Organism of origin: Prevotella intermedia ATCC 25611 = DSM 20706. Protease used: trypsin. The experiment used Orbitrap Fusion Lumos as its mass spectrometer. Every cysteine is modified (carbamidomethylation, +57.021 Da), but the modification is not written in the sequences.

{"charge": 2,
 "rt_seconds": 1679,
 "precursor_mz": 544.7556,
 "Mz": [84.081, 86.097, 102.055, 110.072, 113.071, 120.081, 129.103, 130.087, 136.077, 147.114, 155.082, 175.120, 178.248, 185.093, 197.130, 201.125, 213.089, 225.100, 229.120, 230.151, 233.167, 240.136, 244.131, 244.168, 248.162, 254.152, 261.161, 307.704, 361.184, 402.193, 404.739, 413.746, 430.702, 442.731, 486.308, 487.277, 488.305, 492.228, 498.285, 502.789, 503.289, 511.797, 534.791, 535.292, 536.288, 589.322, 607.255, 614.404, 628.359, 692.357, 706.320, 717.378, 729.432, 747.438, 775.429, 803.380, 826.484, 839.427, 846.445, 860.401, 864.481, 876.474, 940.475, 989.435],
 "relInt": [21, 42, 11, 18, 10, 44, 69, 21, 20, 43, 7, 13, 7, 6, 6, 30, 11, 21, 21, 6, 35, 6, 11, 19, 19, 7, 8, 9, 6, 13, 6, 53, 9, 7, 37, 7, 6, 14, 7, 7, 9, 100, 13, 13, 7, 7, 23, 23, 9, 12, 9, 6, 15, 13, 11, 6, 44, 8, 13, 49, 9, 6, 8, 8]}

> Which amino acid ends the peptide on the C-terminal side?
Arginine (R).

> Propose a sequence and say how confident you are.
VEGPVDMGER (confident)

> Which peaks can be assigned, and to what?
102.06 → imm(E)
175.12 → y1
201.13 → a2
229.12 → b2
361.18 → y3
402.19 → y7^2
430.70 → y8^2
492.23 → y4
607.26 → y5
706.32 → y6
803.38 → y7
860.40 → y8
989.44 → y9

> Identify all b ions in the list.
b2.

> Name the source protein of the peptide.
methylaspartate ammonia-lyase (CTI18_09530, A0A246ETP3), residues 274 to 283 (shared; other genes: 12).

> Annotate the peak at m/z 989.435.
The ion at m/z 989.435 is y9, corresponding to the last 9 residues (EGPVDMGER), charge 1+.